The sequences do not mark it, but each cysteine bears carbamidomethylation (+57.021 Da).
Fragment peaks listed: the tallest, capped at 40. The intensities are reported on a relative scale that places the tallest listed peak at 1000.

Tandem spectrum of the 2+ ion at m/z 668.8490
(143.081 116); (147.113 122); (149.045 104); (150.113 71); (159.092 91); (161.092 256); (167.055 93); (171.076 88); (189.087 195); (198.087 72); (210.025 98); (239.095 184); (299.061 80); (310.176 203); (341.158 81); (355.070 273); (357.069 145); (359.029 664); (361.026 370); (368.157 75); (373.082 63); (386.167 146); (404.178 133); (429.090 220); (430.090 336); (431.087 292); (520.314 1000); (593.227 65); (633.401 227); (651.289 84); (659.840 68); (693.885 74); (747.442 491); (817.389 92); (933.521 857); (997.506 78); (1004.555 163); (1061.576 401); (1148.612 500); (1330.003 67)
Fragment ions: 147.113 [y1]; 159.092 [imm W]; 161.092 [a2]; 171.076 [b2-H2O]; 189.087 [b2]; 310.176 [y2]; 386.167 [b5-H2O]; 404.178 [b5]; 520.314 [y4]; 633.401 [y5]; 659.840 [p-H2O(2+)]; 747.442 [y6]; 817.389 [b8]; 933.521 [y7]; 1004.555 [y8]; 1061.576 [y9]; 1148.612 [y10]
Peptide candidates:
* TSSGAWNLPLYK | 99%
Mods: none
Intensity explained: 58%
Cleavages seen: 9 of 11
Source protein: Fructose-1,6-bisphosphate aldolase/phosphatase (fbp, A0A916NZ79)

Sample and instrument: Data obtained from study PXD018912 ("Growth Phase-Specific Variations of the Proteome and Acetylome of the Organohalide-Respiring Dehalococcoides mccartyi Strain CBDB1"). The sample derives from Dehalococcoides mccartyi CBDB1. Recorded for this sample: strain: CBDB1; material: cells; medium: carbonate-buffered synthetic medium with acetate, hydrogen and 1,2,3-trichlorobenzene. Proteolysis: trypsin.